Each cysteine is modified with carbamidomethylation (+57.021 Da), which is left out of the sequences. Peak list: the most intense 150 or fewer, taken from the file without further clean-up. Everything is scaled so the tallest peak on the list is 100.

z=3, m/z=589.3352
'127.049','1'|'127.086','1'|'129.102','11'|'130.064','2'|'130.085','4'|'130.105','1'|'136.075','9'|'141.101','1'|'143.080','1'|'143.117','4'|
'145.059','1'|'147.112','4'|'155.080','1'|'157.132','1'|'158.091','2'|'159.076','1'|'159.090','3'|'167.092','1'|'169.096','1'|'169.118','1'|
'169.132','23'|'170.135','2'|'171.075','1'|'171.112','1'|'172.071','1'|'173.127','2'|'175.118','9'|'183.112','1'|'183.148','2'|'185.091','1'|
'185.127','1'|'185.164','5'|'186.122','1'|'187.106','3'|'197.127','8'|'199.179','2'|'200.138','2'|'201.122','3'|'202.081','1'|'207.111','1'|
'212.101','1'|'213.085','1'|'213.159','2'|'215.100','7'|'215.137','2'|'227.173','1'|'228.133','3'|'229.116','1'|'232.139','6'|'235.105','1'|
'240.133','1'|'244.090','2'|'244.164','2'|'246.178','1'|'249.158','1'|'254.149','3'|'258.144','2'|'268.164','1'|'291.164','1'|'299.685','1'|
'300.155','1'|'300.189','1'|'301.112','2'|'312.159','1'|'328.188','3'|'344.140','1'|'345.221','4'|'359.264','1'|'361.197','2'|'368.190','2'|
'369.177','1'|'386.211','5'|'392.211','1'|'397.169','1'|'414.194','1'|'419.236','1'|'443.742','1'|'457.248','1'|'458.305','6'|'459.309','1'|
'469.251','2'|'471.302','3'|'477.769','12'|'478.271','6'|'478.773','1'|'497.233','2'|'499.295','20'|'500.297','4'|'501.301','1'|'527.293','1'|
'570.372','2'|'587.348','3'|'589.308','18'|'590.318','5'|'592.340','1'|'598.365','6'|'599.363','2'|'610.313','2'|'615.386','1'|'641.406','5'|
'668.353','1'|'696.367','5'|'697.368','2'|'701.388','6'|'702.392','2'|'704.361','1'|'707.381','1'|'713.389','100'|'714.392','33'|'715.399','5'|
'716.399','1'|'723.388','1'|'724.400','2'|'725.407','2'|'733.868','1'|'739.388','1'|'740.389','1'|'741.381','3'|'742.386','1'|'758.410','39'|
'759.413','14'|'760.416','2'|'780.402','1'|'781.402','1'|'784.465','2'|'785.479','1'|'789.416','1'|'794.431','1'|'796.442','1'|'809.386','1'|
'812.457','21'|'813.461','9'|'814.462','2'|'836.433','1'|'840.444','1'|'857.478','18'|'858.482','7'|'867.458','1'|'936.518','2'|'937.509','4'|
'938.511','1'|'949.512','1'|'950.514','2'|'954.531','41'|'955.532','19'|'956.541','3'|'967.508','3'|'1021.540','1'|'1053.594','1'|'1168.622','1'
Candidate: RTGAIVDVPVGNELLGR
Assignment confidence: confident
Alternatives: none in contention
Chemical formula: C76H132N24O24
Calculated mass: 1764.9846 Da
Mass error: -0.5 ppm
Cleavages seen: 14 of 16
Precursor neutral mass: 1764.984 Da
Peak assignments: [(143.117, "int. LG-CO"), (157.132, "int. AI-CO"), (158.091, "b3^2"), (159.076, "int. TG"), (169.132, "int. VP-CO"), (170.135, "int. VP-CO iso1"), (171.112, "int. LG"), (172.071, "int. GN"), (175.118, "y1"), (185.127, "int. AI"), (187.106, "int. VD-CO"), (197.127, "int. VP"), (199.179, "int. LL-CO"), (215.100, "int. VD"), (227.173, "int. LL"), (232.139, "y2"), (244.090, "int. NE"), (254.149, "int. PVG"), (299.685, "b6^2"), (300.189, "b6^2 iso1"), (301.112, "int. GNE"), (345.221, "y3"), (368.190, "int. PVGN"), (386.211, "b4"), (414.194, "int. GNEL"), (458.305, "y4"), (459.309, "y4 iso1"), (469.251, "y9-NH3^2"), (471.302, "a5"), (477.769, "y9^2"), (478.271, "y9^2 iso1"), (478.773, "y9^2 iso2"), (497.233, "int. PVGNE"), (499.295, "b5"), (500.297, "b5 iso1"), (501.301, "b5 iso2"), (570.372, "a6"), (587.348, "y5"), (598.365, "b6"), (610.313, "int. PVGNEL"), (696.367, "b7-NH3"), (697.368, "b7-NH3 iso1"), (701.388, "y6"), (702.392, "y6 iso1"), (713.389, "b7"), (714.392, "b7 iso1"), (715.399, "b7 iso2"), (716.399, "b7 iso3"), (741.381, "y7-NH3"), (742.386, "y7-NH3 iso1"), (758.410, "y7"), (759.413, "y7 iso1"), (760.416, "y7 iso2"), (784.465, "a8"), (796.442, "b16^2"), (812.457, "b8"), (813.461, "b8 iso1"), (814.462, "b8 iso2"), (840.444, "y8-NH3"), (857.478, "y8"), (858.482, "y8 iso1"), (936.518, "y9-H2O"), (937.509, "y9-NH3"), (938.511, "y9-NH3 iso1"), (954.531, "y9"), (955.532, "y9 iso1"), (956.541, "y9 iso2"), (1053.594, "y10"), (1168.622, "y11")]
Probable second peptide in the scan: LVDLAIYTSGK (2+), giving y1 147.112, b2 213.159, y3 291.164, y4 392.211, y6 668.353, y7 739.388, y9 967.508

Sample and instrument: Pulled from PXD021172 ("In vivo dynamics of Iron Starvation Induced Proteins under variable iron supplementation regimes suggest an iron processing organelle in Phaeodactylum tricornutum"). The sample was obtained from Phaeodactylum tricornutum. Conditions of this sample: material: cells. The proteins had been digested by trypsin. MS instrument: Q Exactive Plus.